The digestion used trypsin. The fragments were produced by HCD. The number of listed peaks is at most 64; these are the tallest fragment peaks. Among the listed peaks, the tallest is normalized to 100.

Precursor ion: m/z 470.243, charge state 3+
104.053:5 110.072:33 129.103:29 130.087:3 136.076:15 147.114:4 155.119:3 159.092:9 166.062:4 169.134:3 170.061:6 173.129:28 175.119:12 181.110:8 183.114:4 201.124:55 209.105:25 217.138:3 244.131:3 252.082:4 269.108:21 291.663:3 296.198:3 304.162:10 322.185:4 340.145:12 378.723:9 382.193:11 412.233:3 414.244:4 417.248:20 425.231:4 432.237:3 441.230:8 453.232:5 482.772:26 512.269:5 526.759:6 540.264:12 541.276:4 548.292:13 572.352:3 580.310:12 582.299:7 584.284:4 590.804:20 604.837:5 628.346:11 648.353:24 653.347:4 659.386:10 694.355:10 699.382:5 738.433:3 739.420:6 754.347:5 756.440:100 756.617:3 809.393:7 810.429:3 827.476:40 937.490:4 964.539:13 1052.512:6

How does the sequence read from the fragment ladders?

Precursor: m/z 470.243; charge: 3+; neutral mass: 1407.707 Da.

Stepping through the y ions from the C-terminus, beginning from water plus a proton (19.018):
y1 175.119: +156.101 = R
y2 304.162: +129.043 = E
y3 417.248: +113.086 = L/I
y4 580.310: +163.062 = Y
y5 694.355: +114.045 = N
y6 809.393: +115.038 = D
y7 937.490: +128.097 = K
y8 1052.512: +115.022 = D
Last y -> MH+ (whole peptide): 356.20 = a gap (residues unknown)

From these steps alone: [356.20]DKDNYLER. L is written for L/I.

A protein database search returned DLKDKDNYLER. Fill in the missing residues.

Gap 356.20 -> DLK (356.206)
Its calculated mass is 1407.699 Da, and the precursor gives 1407.707.

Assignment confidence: 99%
Peak labels: [(175.119, "y1"), (304.162, "y2"), (417.248, "y3"), (580.310, "y4"), (694.355, "y5"), (809.393, "y6"), (937.490, "y7"), (1052.512, "y8"), (526.759, "y8++"), (590.804, "y9++"), (582.299, "y9-NH3++"), (291.663, "b5-H2O++"), (201.124, "a2"), (136.076, "imm(Y)")]
Probable second peptide in the scan: LSIMHAPSARPTK (3+), giving y1 147.114, y5 572.352, b6 653.347, y6 659.386, y7 756.440, y8 827.476, y9 964.539